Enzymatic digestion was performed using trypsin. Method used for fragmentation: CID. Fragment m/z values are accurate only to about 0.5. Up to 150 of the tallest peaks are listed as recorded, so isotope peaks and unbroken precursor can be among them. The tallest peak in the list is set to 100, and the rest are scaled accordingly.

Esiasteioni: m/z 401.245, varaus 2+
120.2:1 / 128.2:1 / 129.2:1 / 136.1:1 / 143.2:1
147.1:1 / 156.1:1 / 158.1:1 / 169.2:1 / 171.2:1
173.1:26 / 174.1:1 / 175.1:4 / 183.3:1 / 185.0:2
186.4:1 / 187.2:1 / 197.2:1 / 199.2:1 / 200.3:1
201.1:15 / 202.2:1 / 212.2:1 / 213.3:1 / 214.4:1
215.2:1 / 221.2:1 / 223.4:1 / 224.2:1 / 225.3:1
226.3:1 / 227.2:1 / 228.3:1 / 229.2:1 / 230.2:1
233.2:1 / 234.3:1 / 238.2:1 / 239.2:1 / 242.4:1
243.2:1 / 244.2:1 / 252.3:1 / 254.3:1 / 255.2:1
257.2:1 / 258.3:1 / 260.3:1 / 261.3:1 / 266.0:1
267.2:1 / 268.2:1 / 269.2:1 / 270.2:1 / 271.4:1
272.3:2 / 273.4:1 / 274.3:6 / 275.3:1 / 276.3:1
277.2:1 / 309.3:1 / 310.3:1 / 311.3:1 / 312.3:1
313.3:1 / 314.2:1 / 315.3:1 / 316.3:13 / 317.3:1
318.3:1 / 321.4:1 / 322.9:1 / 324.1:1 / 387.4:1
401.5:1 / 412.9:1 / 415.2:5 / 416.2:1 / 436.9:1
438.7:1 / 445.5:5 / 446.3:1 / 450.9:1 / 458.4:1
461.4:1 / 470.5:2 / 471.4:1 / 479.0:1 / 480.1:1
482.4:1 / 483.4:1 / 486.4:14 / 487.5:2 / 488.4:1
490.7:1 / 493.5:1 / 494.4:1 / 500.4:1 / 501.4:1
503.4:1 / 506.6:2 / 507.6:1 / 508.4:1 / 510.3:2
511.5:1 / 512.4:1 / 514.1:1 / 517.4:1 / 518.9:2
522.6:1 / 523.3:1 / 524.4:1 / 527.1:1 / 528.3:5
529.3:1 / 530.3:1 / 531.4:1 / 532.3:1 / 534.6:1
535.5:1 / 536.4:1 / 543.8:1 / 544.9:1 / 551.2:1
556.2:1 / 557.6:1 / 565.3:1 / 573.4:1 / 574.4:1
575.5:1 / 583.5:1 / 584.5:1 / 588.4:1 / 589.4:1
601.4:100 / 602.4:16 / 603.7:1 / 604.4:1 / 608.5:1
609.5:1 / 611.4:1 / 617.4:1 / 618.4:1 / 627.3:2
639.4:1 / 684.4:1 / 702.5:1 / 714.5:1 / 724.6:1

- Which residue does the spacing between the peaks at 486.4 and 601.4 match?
  Delta = 115.0; match: aspartate (D) (residue mass 115.0).

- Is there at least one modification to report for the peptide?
  Nope.

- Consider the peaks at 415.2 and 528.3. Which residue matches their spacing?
  The residue matching the gap of 113.1 is leucine or isoleucine (L/I), residue mass 113.1.

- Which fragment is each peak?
  a2 173.1
y1 175.1
b2 201.1
y2 274.3
b3 316.3
b4 415.2
b4 isotope 416.2
y4 486.4
y4 isotope 487.5
b5 528.3
b5 isotope 529.3
y5 601.4
y5 isotope 602.4

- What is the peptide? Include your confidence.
  SLDVLVR
Assignment confidence: 0.99